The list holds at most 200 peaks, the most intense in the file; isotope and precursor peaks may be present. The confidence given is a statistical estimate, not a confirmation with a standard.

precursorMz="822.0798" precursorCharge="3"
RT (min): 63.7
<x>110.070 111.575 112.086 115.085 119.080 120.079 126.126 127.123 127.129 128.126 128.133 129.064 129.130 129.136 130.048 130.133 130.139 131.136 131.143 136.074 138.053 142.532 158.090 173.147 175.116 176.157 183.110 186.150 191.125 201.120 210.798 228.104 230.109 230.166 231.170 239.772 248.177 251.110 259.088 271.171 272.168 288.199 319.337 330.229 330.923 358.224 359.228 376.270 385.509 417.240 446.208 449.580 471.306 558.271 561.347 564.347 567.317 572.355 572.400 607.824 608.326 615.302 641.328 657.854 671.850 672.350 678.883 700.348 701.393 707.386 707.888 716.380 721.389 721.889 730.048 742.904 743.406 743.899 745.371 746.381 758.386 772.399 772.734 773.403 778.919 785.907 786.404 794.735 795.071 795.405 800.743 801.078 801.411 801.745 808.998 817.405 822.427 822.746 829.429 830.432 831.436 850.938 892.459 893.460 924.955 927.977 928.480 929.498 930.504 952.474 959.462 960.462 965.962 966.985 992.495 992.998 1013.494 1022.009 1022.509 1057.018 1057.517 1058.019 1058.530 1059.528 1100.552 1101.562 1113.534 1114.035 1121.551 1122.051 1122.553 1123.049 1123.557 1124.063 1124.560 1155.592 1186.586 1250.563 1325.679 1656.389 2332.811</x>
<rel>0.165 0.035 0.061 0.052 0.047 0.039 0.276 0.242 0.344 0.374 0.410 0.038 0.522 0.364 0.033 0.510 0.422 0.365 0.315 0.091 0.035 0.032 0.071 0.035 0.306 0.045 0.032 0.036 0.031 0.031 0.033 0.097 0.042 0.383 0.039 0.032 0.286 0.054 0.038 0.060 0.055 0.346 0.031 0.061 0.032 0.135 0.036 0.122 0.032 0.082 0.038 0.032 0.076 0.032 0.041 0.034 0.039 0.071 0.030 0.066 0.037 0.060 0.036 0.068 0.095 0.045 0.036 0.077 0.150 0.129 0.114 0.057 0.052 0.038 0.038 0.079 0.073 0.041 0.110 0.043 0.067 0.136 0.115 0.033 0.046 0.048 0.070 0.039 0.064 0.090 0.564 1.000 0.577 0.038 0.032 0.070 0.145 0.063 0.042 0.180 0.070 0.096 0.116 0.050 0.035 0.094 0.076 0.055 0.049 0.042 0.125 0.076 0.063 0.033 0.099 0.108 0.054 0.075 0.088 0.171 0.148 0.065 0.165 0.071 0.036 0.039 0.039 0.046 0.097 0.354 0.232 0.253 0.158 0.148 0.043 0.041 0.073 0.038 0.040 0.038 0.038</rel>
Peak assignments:
801.078 → precursor-CH4SO+++ isotope
801.411 → precursor-CH4SO+++ 2nd isotope
800.743 → precursor-CH4SO+++
129.130 → reporter
130.133 → reporter
130.139 → reporter
128.133 → reporter
230.166 → intact tag
128.126 → reporter
131.136 → reporter
129.136 → reporter
288.199 → y2
127.129 → reporter
131.143 → reporter
175.116 → y1
126.126 → reporter
127.123 → reporter
830.432 → b5
1058.530 → b7
701.393 → b4
358.224 → b1
959.462 → y9-CH4SO
850.938 → b13++
671.850 → b9++
417.240 → y3
700.348 → y6-CH4SO
471.306 → b2
960.462 → y9-CH4SO isotope
1186.586 → y11-CH4SO
158.090 → y1-NH3
572.355 → b3
1059.528 → b7 isotope
831.436 → b5 isotope
607.824 → b8++
330.229 → a1
112.086 → imm. R-NH3
271.171 → y2-NH3
929.498 → b6
721.389 → b10++
930.504 → b6 isotope
672.350 → b9++ isotope
1325.679 → b9-NH3
231.170 → intact tag isotope
721.889 → b10++ isotope
801.745 → precursor-CH4SO+++ 3rd isotope
608.326 → b8++ isotope
359.228 → b1 isotope
Shortlist: {"[TMT6plex]-QITEEVERQVSTAM[Oxidation]AEEIR": 0.99}
Modifications: a TMT 6/10/11-plex tag on the N-terminus and oxidation on M14 | Theoretical neutral mass: 2463.2478 Da | Error: -12.3 ppm | From protein: Mitofusin-2 (Mfn2, Q80U63) | Residues: 421-439 | Neutral mass: 2463.218 Da

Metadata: The analysed material came from Mus musculus. Sample conditions: run type: fraction series; material: striatum; mixed conditions: vehicle + L-dopa and sitagliptin + L-dopa; fraction: fraction 11. Digest: trypsin. Mass spectrometer Orbitrap Exploris 240, fragmentation HCD.